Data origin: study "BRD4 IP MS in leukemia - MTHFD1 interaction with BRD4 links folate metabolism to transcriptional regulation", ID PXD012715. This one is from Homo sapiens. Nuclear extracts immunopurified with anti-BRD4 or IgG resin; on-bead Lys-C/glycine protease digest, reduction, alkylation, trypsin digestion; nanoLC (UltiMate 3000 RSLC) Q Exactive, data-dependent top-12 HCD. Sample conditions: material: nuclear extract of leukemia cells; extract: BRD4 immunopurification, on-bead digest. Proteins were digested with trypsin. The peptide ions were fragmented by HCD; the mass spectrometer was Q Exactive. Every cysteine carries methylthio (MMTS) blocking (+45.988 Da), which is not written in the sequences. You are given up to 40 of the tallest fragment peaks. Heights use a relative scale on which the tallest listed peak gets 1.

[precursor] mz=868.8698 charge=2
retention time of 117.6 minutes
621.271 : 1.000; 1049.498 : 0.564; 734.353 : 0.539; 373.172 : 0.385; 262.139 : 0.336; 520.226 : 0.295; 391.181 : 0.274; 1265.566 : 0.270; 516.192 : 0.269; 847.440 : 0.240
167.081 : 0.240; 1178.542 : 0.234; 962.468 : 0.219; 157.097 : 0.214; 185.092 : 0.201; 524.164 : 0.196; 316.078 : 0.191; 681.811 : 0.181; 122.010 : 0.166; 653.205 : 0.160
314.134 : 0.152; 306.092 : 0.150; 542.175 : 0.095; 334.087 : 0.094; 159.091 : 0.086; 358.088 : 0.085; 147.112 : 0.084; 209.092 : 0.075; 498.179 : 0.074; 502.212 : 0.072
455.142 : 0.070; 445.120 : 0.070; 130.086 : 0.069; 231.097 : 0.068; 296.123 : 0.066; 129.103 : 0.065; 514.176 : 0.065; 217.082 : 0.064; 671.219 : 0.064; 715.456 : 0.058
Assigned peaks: 129.103 -> y1-H2O, 130.086 -> y1-NH3, 147.112 -> y1, 157.097 -> int. PS-CO, 167.081 -> int. PS-H2O, 185.092 -> int. PS, 209.092 -> b2-NH3, 217.082 -> int. SE, 231.097 -> int. TE, 262.139 -> y2, 296.123 -> int. PSE-H2O, 314.134 -> int. PSE, 316.078 -> int. CPS-H2O, 334.087 -> int. CPS, 358.088 -> b3-NH3, 373.172 -> y3-H2O, 391.181 -> y3, 455.142 -> b4-NH3, 502.212 -> y4-H2O, 516.192 -> int. PSESD, 520.226 -> y4, 542.175 -> b5-NH3, 621.271 -> y5, 671.219 -> b6-NH3, 681.811 -> y12++, 734.353 -> y6, 847.440 -> y7, 962.468 -> y8, 1049.498 -> y9, 1178.542 -> y10, 1265.566 -> y11
Sequences that fit:
- QPCPSESDIITEEDK, firm, 99%
Chemical formula: C70H113N17O30S2; Mass error: -1.7 ppm; Backbone bonds with an ion: 12 of 14; Protein match: PC4 and SFRS1-interacting protein (PSIP1, O75475); Organism: Homo sapiens; Order not shown by the fragments: Q1-C3